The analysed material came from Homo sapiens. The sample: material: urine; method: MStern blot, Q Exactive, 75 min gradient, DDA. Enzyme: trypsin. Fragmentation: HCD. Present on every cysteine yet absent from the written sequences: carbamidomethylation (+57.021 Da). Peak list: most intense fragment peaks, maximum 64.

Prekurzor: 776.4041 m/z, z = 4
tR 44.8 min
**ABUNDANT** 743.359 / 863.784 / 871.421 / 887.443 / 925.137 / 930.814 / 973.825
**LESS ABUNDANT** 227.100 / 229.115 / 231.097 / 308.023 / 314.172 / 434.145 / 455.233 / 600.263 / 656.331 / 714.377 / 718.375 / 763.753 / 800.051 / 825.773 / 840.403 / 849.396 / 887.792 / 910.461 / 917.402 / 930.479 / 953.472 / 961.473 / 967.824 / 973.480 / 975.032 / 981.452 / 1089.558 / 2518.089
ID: ALEEANADLEVKIRDWHLKQSPASPER (90%)
PTMs: none; Chemical formula: C135H216N40O44; Monoisotopic mass: 3101.5894 Da; Intensity explained: 31%; Bonds covered: 9 of 26; Protein match: Keratin, type I cytoskeletal 13 (KRT13, P13646); Position in protein: 124-150; Measured neutral mass: 3101.587 Da; Order not shown by the fragments: A1-L2, E4-A5, A7-D8, L9-D15, W16-K19, P22-R27
Matched peaks:
y6 656.331
y7 743.359
y8 871.421
y12^2+ 718.375
y19^3+ 763.753
y21^3+ 825.773
y22^3+ 863.784
y24^3+ 930.479
y25^3+ 973.480
b3 314.172